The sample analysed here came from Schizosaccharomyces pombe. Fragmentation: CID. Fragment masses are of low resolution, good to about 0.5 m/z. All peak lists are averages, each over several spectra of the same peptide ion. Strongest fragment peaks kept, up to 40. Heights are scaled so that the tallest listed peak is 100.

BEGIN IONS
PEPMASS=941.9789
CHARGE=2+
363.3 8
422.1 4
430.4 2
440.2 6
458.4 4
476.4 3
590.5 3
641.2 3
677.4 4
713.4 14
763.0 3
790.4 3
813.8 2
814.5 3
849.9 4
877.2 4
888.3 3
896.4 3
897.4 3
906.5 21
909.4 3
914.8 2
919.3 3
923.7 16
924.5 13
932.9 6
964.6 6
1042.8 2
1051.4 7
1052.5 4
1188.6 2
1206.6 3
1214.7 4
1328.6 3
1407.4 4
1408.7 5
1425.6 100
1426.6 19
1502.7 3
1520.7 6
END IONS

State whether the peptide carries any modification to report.
Nope.

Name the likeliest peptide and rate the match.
{"ALSSVPNYSSSLSNISTR": "99%"}

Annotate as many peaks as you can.
y13 (1425.6); y17²⁺ (906.5); y13 13C (1426.6); y13²⁺ (713.4); y3 (363.3); y10 (1051.4); precursor-H2O²⁺ (932.9); y9 (964.6); b15 (1520.7); b5-H2O (440.2); y13-NH3 (1408.7); y6 (677.4); y10 13C (1052.5); y11 (1214.7); y16²⁺ (849.9); b15-H2O (1502.7); a7 (641.2); y7 (790.4); b12 (1206.6); y4 (476.4); y14²⁺ (763.0); b8-H2O (814.5); b9 (919.3); y12 (1328.6); y5 (590.5); b12-H2O (1188.6); a5 (430.4)

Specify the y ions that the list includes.
y3, y4, y5, y6, y7, y9, y10, y11, y12, y13, y14, y16 and y17.

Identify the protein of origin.
F-box/WD repeat-containing protein pof1 (pof1, P87053), residues 570 to 587.

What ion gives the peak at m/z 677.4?
Identity of m/z 677.4: y6 - the last 6 residues (SNISTR), charge 1+.